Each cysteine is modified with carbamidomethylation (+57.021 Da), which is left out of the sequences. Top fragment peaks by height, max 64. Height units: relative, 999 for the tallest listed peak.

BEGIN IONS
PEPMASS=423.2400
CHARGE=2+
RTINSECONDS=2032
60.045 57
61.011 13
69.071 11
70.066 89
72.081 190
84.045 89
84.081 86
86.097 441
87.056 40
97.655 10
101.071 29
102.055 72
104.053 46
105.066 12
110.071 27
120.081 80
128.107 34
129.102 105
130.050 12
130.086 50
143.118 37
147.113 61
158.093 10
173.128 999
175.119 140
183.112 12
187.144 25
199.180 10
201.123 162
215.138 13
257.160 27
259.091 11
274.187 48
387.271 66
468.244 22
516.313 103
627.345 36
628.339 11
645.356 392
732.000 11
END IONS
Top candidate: SIEEIVR
ID confidence: 99%
Modifications: none; Chemical formula: C36H64N10O13; Matched intensity: 77%; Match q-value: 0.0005; From protein: Flap endonuclease 1 (FEN1, P39748); Residues: 255-261; Neutral mass: 844.465 Da; Order not shown by the fragments: S1-I2
Ion assignments:
a1: 60.045
V immonium: 72.081
E-H2O immonium: 84.045
L/I immonium: 86.097
E immonium: 102.055
y1-NH3: 158.093
a2: 173.128
y1: 175.119
b2-H2O: 183.112
b2: 201.123
y2-NH3: 257.160
int(EE): 259.091
y2: 274.187
y3: 387.271
y4: 516.313
y5-H2O: 627.345
y5: 645.356

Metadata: The specimen is from Homo sapiens. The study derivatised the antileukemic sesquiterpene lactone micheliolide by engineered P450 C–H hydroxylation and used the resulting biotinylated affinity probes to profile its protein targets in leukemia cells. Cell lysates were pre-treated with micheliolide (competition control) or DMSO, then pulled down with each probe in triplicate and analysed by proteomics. Experimental condition: strain: M9-ENL1; material: cell lysate; extract: neutravidin pull-down with biotinylated micheliolide probe. Enzyme: trypsin. Fragmentation: HCD; instrument: Q Exactive Plus.